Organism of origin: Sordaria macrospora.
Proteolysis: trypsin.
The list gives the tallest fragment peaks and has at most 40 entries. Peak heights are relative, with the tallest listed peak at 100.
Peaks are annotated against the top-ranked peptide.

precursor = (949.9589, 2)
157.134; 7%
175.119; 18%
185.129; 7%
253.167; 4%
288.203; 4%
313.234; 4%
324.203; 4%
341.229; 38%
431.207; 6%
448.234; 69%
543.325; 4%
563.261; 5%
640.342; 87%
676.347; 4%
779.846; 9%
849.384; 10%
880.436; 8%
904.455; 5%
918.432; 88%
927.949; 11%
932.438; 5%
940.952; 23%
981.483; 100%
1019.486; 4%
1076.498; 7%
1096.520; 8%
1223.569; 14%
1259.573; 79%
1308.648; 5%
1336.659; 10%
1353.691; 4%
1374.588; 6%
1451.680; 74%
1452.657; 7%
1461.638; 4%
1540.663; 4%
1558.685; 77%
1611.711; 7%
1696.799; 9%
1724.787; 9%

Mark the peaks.
157.134 a2; 175.119 y1; 185.129 b2; 288.203 y2; 313.234 a3; 324.203 b3-NH3; 341.229 b3; 431.207 y3-NH3; 448.234 y3; 563.261 y4; 640.342 b6; 676.347 y5; 779.846 y13++; 849.384 y14-NH3++; 880.436 y7; 918.432 b8; 940.952 p-H2O++; 981.483 y8; 1019.486 b9; 1076.498 b10; 1096.520 y9; 1223.569 b11; 1259.573 y10; 1336.659 b12; 1374.588 y11; 1451.680 b13; 1461.638 y12; 1540.663 y13-H2O; 1558.685 y13; 1611.711 b14; 1696.799 a15; 1724.787 b15

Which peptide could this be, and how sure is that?
ALRPSDYDTGFLDC[Carbamidomethyl]LR
Match probability: 99%